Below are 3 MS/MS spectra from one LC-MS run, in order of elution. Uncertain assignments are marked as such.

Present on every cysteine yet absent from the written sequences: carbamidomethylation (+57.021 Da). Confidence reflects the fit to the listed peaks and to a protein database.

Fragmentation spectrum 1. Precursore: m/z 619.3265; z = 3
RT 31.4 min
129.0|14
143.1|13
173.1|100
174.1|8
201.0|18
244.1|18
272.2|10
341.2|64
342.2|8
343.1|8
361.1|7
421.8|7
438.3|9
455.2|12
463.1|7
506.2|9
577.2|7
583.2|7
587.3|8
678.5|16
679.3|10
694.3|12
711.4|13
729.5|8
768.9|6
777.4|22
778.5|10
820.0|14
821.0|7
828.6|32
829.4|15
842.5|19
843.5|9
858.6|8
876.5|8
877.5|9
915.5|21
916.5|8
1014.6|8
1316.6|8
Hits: {"TVTVK(+14.02)EDQVMQQNPPK": 0.65, "TVTVKED(+14.02)QVMQQNPPK": 0.10, "TVTVKE(+14.02)DQVMQQNPPK": 0.10}
Labelled peaks for the leading candidate: {"y1-H2O": 129.0, "a2": 173.1, "b2": 201.0, "y2": 244.1, "b5 2+": 272.2, "y3": 341.2, "y7 2+": 421.8, "y4-NH3": 438.3, "y4": 455.2, "y5": 583.2, "y6-NH3": 694.3, "y6": 711.4, "y13-H2O 2+": 768.9, "y14 2+": 828.6, "y7": 842.5, "y7 isotope": 843.5, "b8": 915.5, "b8 isotope": 916.5, "b9": 1014.6}

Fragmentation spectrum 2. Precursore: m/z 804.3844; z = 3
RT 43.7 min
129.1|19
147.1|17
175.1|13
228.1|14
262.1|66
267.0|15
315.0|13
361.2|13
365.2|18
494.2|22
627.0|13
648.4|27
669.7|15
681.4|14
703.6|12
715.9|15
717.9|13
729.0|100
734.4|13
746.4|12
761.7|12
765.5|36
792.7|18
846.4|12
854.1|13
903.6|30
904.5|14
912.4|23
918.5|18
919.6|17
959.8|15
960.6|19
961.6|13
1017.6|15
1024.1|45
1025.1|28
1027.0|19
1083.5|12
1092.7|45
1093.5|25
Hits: {"VQHELDEAEERADIAESQVN(+0.98)K": 0.98}
Labelled peaks: {"y1-H2O": 129.1, "y1": 147.1, "b2": 228.1, "y2": 262.1, "y3": 361.2, "b3": 365.2, "b4": 494.2, "y19 3+": 729.0, "b13 2+": 761.7, "y20-H2O 3+": 765.5, "b15 2+": 854.1, "b16 2+": 918.5, "y17 2+": 959.8, "y18 2+": 1024.1, "y19-H2O 2+": 1083.5, "y19 2+": 1092.7}

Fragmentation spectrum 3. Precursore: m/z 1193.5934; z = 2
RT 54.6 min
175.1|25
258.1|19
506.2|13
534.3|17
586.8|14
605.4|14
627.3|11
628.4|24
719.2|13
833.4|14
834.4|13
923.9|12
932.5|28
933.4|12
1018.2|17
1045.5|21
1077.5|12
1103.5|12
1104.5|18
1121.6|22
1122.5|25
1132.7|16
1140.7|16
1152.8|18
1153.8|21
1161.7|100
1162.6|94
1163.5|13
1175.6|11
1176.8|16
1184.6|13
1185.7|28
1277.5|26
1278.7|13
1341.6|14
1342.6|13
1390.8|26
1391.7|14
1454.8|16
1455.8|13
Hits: {"K(+14.02)DLYANNVLSGGTTMYP(+15.99)GIADR": 0.55, "K(+14.02)DLYANNVLSGGTTM(+15.99)YPGIADR": 0.30, "KD(+14.02)LYANNVLSGGTTM(+15.99)YPGIADR": 0.05}
Labelled peaks for the leading candidate: {"y1": 175.1, "b2": 258.1, "a4": 506.2, "b4": 534.3, "b5": 605.4, "y6-NH3": 627.3, "b6": 719.2, "b7": 833.4, "b8": 932.5, "b8 isotope": 933.4, "b9": 1045.5, "y10-H2O or y21 2+": 1122.5, "b10": 1132.7, "y10": 1140.7, "a11": 1161.7, "parent-H2O 2+": 1184.6, "y13": 1341.6, "y13 isotope": 1342.6, "y14": 1454.8, "y14 isotope": 1455.8}

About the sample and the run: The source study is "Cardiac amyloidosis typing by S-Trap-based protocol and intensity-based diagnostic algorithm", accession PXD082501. The biological source of the sample is Homo sapiens. Congo-red-stained endomyocardial biopsy sections; amyloid-rich areas laser-capture microdissected; S-Trap trypsin digestion; label-free nanoLC-MS/MS on Orbitrap Fusion. The protease here was trypsin. Data were collected with HCD fragmentation on Orbitrap Fusion. MS2 resolution: low (0.5 m/z tolerance).